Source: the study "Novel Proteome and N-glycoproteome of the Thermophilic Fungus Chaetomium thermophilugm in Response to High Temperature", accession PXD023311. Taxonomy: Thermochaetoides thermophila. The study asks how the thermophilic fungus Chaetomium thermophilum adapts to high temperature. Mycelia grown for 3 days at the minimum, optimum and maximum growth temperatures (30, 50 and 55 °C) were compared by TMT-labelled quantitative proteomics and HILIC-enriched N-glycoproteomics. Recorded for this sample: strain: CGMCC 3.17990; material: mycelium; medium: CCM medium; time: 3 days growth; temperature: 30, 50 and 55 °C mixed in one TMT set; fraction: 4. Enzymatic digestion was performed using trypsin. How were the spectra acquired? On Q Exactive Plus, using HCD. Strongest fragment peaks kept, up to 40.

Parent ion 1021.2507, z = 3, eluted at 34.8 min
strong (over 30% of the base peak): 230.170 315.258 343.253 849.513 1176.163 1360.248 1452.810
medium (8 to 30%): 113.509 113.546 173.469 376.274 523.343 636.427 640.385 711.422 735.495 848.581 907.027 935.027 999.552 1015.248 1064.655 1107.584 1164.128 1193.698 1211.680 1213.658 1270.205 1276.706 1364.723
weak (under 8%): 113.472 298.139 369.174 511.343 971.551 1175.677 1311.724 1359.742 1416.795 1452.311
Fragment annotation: y1 (376.27), y2 (523.34), y3 (636.43), y4 (735.50), y5 (848.58), y7 (1064.66), y8 (1193.70), y10²⁺ (849.51), y11²⁺ (907.03), y12²⁺ (971.55), y16²⁺ (1176.16), y17²⁺ (1211.68), y19²⁺ (1311.72), y20²⁺ (1360.25), b1 (343.25), b3 (511.34), b4 (640.39), b5 (711.42), b11 (1364.72), b13²⁺ (935.03), b14²⁺ (999.55), b16²⁺ (1107.58), b17²⁺ (1164.13), b18²⁺ (1213.66), b19²⁺ (1270.21), y8-H2O (1175.68), a1 (315.26), precursor-H2O³⁺ (1015.25), int. PAE (298.14), int. PAEA (369.17), cleaved tag (230.17)
Plausible peptides:
* [TMT6plex]-LPAEAPNVVEDFK[TMT6plex]ESELVIFK[TMT6plex], 0.99
Calculated monoisotopic mass: 3060.7356 Da
Error: -1.7 ppm
Intensity explained: 85%
Cleavages seen: 15 of 20
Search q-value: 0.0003
Protein match: Sugar phosphate phosphatase (CTHT_0068600, G0SH40)
Protein positions: 368-388
Taxon: Chaetomium thermophilum
Precursor neutral mass: 3060.730 Da